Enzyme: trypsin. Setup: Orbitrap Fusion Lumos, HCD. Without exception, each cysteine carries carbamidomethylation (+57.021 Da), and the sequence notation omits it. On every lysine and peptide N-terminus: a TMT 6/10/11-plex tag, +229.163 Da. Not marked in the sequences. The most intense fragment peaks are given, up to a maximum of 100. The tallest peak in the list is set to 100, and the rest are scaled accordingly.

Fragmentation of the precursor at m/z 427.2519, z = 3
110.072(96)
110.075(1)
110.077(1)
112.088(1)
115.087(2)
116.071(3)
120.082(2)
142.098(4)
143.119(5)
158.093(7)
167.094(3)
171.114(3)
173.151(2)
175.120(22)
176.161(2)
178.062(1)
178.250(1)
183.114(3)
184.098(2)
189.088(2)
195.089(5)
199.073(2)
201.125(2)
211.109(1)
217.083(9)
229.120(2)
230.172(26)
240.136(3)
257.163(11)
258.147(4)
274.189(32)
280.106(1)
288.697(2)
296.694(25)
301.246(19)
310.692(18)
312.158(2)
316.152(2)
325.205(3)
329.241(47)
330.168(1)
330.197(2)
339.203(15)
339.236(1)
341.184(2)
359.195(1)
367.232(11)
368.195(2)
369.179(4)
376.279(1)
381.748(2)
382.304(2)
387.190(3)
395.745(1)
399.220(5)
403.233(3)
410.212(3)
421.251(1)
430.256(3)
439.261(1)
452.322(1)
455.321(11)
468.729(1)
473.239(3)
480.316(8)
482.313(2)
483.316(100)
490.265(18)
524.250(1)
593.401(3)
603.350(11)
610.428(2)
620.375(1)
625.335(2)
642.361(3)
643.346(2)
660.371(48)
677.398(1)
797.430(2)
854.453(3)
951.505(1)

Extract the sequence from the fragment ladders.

Precursor record: m/z 427.2519 | charge 3+ | neutral mass 1278.734 Da.

y fragments, read from the C-terminus, starting with one water and one proton (19.018):
y1 175.120: +156.102 = R
y2 274.189: +99.069 = V
y3 403.233: +129.044 = E
y4 490.265: +87.032 = S
y5 603.350: +113.085 = L/I
y6 660.371: +57.021 = G
y7 797.430: +137.059 = H
y8 854.453: +57.023 = G
y9 951.505: +97.052 = P
End of the y ladder to MH+: 328.24 = V with the terminal +229.16

b series | from N-terminus | start H+ (1.007):
b1 329.241: +328.234 = V with the terminal +229.16
b3 483.316: +154.075 = a gap, perhaps G + P
b4 620.375: +137.059 = H
b5 677.398: +57.023 = G

The matching peptide is VPGHGLSEVR; 1278.725 Da is its calculated mass. These steps cannot tell L from I.

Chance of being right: 0.99
Marked peaks: 175.120 y1 | 274.189 y2 | 403.233 y3 | 490.265 y4 | 603.350 y5 | 660.371 y6 | 797.430 y7 | 399.220 y7^2 | 854.453 y8 | 951.505 y9 | 329.241 b1 | 483.316 b3 | 620.375 b4 | 310.692 b4^2 | 677.398 b5 | 339.203 b5^2 | 395.745 b6^2 | 439.261 b7^2 | 158.093 y1-NH3 | 257.163 y2-NH3 | 473.239 y4-NH3 | 642.361 y6-H2O | 643.346 y6-NH3 | 330.197 b5-H2O^2 | 430.256 b7-H2O^2 | 301.246 a1 | 455.321 a3 | 421.251 p-H2O^3 | 143.119 int(GL-CO) | 167.094 int(GH-CO) | 171.114 int(GL) | 183.114 int(LS-H2O) | 189.088 int(SE-CO) | 195.089 int(GH) | 199.073 int(SE-H2O) | 201.125 int(LS) | 211.109 int(EV-H2O) | 217.083 int(SE) | 229.120 int(EV) | 240.136 int(GLS-H2O) | 258.147 int(GLS) | 312.158 int(LSE-H2O) | 316.152 int(SEV) | 330.168 int(LSE) | 387.190 int(GLSE) | 110.072 immonium H | 112.088 immonium R-NH3 | 230.172 cleaved tag